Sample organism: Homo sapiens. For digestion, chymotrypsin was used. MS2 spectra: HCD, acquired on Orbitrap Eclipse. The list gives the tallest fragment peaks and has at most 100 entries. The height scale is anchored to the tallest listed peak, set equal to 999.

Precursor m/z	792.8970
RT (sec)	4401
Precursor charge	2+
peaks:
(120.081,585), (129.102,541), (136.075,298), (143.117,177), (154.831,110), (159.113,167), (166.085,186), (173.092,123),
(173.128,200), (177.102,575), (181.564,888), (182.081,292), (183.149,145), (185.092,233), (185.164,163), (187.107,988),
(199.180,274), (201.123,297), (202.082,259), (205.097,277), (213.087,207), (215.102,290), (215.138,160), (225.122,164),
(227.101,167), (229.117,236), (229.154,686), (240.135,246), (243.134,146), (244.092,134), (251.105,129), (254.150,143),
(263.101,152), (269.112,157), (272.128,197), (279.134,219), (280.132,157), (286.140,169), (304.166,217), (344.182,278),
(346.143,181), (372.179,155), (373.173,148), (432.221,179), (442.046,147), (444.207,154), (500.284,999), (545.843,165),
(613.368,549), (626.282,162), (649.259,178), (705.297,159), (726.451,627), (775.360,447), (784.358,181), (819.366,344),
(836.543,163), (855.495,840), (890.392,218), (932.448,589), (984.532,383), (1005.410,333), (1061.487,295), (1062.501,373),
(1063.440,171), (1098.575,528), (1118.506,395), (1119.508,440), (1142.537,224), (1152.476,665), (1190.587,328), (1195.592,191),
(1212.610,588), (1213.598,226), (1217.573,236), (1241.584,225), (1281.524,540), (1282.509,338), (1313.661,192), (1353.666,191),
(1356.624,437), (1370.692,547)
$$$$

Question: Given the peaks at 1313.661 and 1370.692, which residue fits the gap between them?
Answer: Delta = 57.031; match: glycine (G) (residue mass 57.021).

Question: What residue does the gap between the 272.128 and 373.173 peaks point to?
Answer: The separation is 101.045, consistent with threonine (T) at residue mass 101.048.

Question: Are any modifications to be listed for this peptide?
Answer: Modifications to report: none.

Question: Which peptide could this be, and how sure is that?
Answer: DVGTNNEELLRDPL
Conf.: 0.99

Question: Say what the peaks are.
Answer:
  187.107 a2
  215.102 b2
  229.154 y2
  272.128 b3
  344.182 y3
  372.179 int. EEL
  373.173 b4
  500.284 y4
  613.368 y5
  726.451 y6
  855.495 y7
  984.532 y8
  1098.575 y9
  1195.592 y10-NH3
  1212.610 y10
  1313.661 y11
  1353.666 y12-NH3
  1356.624 b12
  1370.692 y12

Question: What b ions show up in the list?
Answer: b2, b3, b4 and b12.

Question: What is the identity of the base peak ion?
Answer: mz=500.284; ion=y4; description=the last 4 residues (RDPL), charge 1+

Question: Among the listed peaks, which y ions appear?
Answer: y2, y3, y4, y5, y6, y7, y8, y9, y10, y11 and y12.

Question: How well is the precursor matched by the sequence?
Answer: The calculated m/z comes out at 792.8968, for an error of +0.2 ppm.